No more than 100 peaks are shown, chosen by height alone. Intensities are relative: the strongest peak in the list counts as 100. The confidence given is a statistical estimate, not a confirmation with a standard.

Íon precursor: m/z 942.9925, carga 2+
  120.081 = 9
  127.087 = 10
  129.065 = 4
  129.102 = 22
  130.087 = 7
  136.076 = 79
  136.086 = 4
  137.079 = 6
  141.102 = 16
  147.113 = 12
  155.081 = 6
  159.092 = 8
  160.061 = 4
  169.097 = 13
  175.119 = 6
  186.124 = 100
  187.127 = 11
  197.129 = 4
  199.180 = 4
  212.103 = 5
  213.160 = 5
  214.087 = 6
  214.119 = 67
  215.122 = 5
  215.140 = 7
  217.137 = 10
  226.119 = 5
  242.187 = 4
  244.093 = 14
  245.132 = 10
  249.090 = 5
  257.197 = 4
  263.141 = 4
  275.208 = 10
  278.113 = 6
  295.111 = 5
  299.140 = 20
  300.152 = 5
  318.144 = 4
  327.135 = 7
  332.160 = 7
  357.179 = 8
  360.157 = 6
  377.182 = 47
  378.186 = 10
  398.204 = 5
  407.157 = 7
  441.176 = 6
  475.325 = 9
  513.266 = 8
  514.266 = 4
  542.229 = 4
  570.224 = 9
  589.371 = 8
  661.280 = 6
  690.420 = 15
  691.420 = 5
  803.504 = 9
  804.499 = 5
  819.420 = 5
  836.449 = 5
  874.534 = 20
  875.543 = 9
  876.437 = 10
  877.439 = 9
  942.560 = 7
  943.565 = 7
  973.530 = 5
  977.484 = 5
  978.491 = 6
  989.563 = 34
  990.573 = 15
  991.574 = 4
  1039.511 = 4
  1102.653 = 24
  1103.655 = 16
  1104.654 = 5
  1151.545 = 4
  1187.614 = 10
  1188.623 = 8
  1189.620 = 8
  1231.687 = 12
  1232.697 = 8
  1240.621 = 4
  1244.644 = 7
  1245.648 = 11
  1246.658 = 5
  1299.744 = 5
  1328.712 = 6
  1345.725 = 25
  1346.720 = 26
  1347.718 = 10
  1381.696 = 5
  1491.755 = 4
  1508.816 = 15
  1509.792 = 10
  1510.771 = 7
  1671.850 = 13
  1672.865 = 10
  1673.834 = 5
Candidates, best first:
#1 NVYYNEIDALTNSIKK, firm
Mods: none
Precursor mass error: +4.0 ppm
Explained intensity: 71%
Residues whose order the peaks leave open: N1-V2, S13-I14
Interpreted peaks:
- 186.124: a2
- 136.076: imm. Y
- 214.119: b2
- 377.182: b3
- 989.563: y9
- 1346.720: y12 M+1
- 1345.725: y12
- 1102.653: y10
- 129.102: y1-18
- 874.534: y8
- 299.140: YY-28 internal
- 1103.655: y10 M+1
- 990.573: y9 M+1
- 690.420: y6
- 1508.816: y13
- 244.093: NE internal
- 1671.850: y14
- 147.113: y1
- 1231.687: y11
- 187.127: a2 M+1
- 378.186: b3 M+1
- 1347.718: y12 M+2
- 1672.865: y14 M+1
- 275.208: y2
- 875.543: y8 M+1
- 803.504: y7
- 570.224: YYNE internal
- 475.325: y4
- 357.179: NEI internal
- 1232.697: y11 M+1
- 589.371: y5
- 327.135: YY internal
- 215.140: LT internal
- 130.087: y1-17
- 407.157: YNE internal
- 278.113: YN internal
- 137.079: imm. Y M+1
- 1328.712: y12-17
- 360.157: b3-17
- 441.176: YYN internal
- 215.122: b2 M+1
- 691.420: y6 M+1
- 836.449: y14^2
- 1104.654: y10 M+2
- 257.197: y2-18
- 1491.755: y13-17
- 991.574: y9 M+2
- 197.129: LT-18 internal
- 242.187: IK internal
- 263.141: VY internal

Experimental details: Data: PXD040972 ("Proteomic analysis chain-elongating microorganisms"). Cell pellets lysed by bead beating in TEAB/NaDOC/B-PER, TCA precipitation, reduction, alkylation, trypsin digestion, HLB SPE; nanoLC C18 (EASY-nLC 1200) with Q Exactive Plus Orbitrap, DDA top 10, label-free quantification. Sample details: organism: Clostridium kluyveri-dominated enrichment culture; material: cell pellet; medium: mineral medium. The proteins were cleaved with trypsin. Fragmentation by HCD.